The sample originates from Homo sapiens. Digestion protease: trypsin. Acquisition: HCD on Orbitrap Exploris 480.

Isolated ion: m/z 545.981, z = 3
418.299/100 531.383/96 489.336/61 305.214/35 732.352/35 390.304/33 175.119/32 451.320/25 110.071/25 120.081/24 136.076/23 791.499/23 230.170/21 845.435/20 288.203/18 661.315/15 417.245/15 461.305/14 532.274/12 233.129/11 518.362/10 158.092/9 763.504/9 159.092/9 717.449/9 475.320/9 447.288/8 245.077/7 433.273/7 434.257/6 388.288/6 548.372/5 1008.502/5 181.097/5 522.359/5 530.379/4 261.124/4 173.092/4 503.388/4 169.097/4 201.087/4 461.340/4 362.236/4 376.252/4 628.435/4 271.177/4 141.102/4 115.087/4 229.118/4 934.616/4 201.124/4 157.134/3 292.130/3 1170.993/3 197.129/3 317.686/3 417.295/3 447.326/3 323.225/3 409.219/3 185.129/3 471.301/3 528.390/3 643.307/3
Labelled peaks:
| m/z | ion |
|---|---|
| 175.119 | y1 |
| 288.203 | y2 |
| 417.245 | y3 |
| 532.274 | y4 |
| 661.315 | y5 |
| 732.352 | y6 |
| 845.435 | y7 |
| 1008.502 | y8 |
| 418.299 | b1 |
| 531.383 | b2 |
| 628.435 | b3 |
| 791.499 | b4 |
| 158.092 | y1-NH3 |
| 271.177 | y2-NH3 |
| 643.307 | y5-H2O |
| 390.304 | a1 |
| 503.388 | a2 |
| 763.504 | a4 |
| 157.134 | internal LA-CO |
| 173.092 | internal AE-CO |
| 185.129 | internal LA |
| 201.087 | internal AE |
| 233.129 | internal PY-CO |
| 245.077 | internal ED |
| 261.124 | internal PY |
| 136.076 | imm. Y |
| 305.214 | cleaved tag |
Proposed peptide: (tmtpro)-LLPYLAEDELR
Estimated confidence: 0.99
Explained intensity: 62%
Bonds covered: 10 of 10
Source protein: Platelet glycoprotein Ib beta chain (GP1BB, P13224)
Position in protein: 128-138
Order not fixed by the main ion series: none